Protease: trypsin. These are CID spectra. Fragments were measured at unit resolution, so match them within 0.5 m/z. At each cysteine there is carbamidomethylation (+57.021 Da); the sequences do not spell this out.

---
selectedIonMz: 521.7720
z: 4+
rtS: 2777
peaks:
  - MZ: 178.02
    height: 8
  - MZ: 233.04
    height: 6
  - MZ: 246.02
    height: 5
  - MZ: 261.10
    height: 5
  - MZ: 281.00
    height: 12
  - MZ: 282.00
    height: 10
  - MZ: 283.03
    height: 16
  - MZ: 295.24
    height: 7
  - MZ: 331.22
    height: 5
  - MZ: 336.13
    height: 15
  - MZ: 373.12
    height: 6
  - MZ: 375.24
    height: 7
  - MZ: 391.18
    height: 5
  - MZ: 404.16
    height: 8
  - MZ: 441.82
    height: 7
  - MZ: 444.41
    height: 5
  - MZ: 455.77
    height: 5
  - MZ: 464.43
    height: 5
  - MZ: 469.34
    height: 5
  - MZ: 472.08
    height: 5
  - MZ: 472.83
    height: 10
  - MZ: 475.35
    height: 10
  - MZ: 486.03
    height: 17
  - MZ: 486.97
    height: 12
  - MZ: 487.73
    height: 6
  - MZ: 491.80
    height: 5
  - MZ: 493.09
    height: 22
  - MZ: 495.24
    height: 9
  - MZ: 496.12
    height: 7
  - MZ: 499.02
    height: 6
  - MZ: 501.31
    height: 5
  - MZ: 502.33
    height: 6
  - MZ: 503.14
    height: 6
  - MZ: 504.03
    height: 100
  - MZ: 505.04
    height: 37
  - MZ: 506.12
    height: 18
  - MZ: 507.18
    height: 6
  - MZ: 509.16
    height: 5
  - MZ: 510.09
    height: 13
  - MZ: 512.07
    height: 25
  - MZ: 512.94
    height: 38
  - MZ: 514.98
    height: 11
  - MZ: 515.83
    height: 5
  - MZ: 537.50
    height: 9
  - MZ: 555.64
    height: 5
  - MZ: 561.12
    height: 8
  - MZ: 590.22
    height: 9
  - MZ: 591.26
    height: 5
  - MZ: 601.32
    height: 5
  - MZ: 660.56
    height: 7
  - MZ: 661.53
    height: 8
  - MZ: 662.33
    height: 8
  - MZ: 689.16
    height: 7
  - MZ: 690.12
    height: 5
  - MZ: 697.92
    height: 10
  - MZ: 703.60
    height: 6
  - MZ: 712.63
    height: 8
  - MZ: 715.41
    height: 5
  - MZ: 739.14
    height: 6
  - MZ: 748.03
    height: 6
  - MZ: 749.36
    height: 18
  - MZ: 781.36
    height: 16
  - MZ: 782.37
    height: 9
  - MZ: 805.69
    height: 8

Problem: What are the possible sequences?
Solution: IQLHPTHPWLVTADANDR
Confidence: 98%

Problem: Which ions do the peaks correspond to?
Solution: 404.16 is y3+; 590.22 is y5+; 697.92 is y12++; 712.63 is b12++; 537.50 is b14+++; 475.35 is y4+ or b4-NH3+; 662.33 is b11++ or a6+

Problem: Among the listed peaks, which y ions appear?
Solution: y3, y5 and y12.

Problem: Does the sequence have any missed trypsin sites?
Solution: Zero missed sites.

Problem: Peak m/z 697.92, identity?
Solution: m/z 697.92 is y12++: the last 12 residues (HPWLVTADANDR), charge 2+.

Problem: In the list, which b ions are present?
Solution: b12 and b14.